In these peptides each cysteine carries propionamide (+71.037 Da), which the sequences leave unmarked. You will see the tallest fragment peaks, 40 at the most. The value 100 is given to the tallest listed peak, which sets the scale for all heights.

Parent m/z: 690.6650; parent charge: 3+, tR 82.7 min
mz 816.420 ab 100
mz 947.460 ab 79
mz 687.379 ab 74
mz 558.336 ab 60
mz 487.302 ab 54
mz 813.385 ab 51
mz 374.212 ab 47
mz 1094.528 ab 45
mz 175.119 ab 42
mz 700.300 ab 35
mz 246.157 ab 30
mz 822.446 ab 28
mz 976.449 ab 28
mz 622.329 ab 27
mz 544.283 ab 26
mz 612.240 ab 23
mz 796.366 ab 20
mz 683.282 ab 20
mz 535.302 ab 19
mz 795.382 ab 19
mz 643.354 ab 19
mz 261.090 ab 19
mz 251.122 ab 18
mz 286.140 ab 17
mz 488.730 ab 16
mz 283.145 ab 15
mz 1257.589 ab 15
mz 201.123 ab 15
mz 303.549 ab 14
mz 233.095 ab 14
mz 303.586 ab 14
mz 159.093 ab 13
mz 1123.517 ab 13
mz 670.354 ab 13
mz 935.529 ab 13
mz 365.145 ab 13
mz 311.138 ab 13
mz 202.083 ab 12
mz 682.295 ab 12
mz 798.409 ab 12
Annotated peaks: y1 = 175.119, y2 = 246.157, y3 = 374.212, y4 = 487.302, y5 = 558.336, y6 = 687.379, y7 = 816.420, y8 = 947.460, y9 = 1094.528, y10 = 1257.589, b6 = 700.300, b7 = 813.385, b8 = 976.449, b9 = 1123.517, y6-NH3 = 670.354, y7-H2O = 798.409, b5-NH3 = 612.240, b6-H2O = 682.295, b6-NH3 = 683.282, b7-H2O = 795.382, b7-NH3 = 796.366, internal ME-CO = 233.095, internal ME = 261.090, internal YF-CO = 283.145, internal YF = 311.138, imm. W = 159.093
Interpretation: QQWDAAIYFMEEALQAR - 99%
Intensity explained: 78%
Cleavages seen: 11 of 16
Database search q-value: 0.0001
From protein: Dynamin-like GTPase OPA1, mitochondrial (OPA1, A0A3Q1LJL3)
Residues: 810-826
Order not fixed by the main ion series: Q1-A6

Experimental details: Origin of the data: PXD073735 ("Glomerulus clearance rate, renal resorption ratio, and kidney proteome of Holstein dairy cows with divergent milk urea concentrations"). Sample organism: Bos taurus. Recorded for this sample: strain: German Holstein; material: kidney cortex and medulla; medium: total mixed ration, 15% crude protein. Protease used: trypsin. MS used: Q Exactive HF.